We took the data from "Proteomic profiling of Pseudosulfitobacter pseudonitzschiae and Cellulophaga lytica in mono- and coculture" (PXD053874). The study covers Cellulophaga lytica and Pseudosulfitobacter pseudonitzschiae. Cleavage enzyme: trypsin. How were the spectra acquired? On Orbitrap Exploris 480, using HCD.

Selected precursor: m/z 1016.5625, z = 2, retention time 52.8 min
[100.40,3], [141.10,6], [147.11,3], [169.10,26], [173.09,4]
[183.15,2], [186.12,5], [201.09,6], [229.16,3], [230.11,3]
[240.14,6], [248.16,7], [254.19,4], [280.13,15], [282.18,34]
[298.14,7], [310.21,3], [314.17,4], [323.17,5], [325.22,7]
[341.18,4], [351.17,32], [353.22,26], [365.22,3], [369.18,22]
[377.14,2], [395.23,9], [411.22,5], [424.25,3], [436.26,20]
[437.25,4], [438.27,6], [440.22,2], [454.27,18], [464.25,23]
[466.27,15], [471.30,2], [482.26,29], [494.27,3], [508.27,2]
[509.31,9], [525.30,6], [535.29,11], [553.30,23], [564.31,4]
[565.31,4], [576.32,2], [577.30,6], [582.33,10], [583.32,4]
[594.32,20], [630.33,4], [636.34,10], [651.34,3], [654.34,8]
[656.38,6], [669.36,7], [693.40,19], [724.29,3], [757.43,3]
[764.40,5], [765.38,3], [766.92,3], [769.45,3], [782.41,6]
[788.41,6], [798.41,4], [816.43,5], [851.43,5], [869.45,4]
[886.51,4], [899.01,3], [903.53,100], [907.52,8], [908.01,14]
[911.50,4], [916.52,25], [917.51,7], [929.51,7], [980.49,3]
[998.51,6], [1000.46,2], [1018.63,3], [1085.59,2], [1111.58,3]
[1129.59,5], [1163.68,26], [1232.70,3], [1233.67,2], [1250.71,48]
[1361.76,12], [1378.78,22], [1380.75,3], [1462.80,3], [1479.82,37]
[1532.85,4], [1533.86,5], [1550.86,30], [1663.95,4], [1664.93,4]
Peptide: EAPALATQSFLPIVQAFTK (confidence 0.99)
Molecular formula: C95H150N22O27 | Monoisotopic mass: 2031.1041 Da | Intensity explained: 82% | Bonds covered: 15 of 18 | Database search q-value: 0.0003 | Source protein: Isocitrate dehydrogenase [NADP] (Celly_0015, F0RFA8) | Location: 11-29 | Species: Cellulophaga lytica | Observed mass: 2031.110 Da | Order not fixed by the main ion series: E1-A2, F10-L11, P12-I13
Assignments: 903.53: y(8), 1250.71: y(11), 1479.82: y(13), 282.18: internal PAL, 351.17: b(4)-H2O, 1550.86: y(14), 482.26: b(5), 1163.68: y(10), 353.22: internal APAL, 169.10: internal AP, 916.52: y(17)++, 553.30: b(6), 464.25: b(5)-H2O, 369.18: b(4), 1378.78: y(12), 594.32: y(5), 693.40: y(6), 454.27: a(5), 466.27: y(4), 280.13: b(3)-H2O, 908.01: y(17)-NH3++, 1361.76: y(12)-NH3, 535.29: b(6)-H2O, 582.33: internal PALATQ, 636.34: b(7)-H2O, 395.23: y(3), 509.31: internal PIVQA, 654.34: b(7), 907.52: y(17)-H2O++, 248.16: y(2), 298.14: b(3), 525.30: a(6), 656.38: internal PIVQAF, 577.30: y(5)-NH3, 438.27: internal PIVQ, 141.10: internal AP-CO, 201.09: b(2), 240.14: internal APA, 782.41: b(8), 764.40: b(8)-H2O, 1129.59: b(11), 851.43: b(9)-H2O, 1533.86: y(14)-H2O isotope, 341.18: a(4), 173.09: a(2), 1532.85: y(14)-H2O, 1663.95: y(15), 886.51: y(8)-NH3, 147.11: y(1), 310.21: internal PIV, 765.38: b(8)-NH3, 1462.80: y(13)-NH3, 1111.58: b(11)-H2O, 1232.70: y(11)-H2O, 230.11: internal TQ, 576.32: y(5)-H2O, 471.30: internal FLPI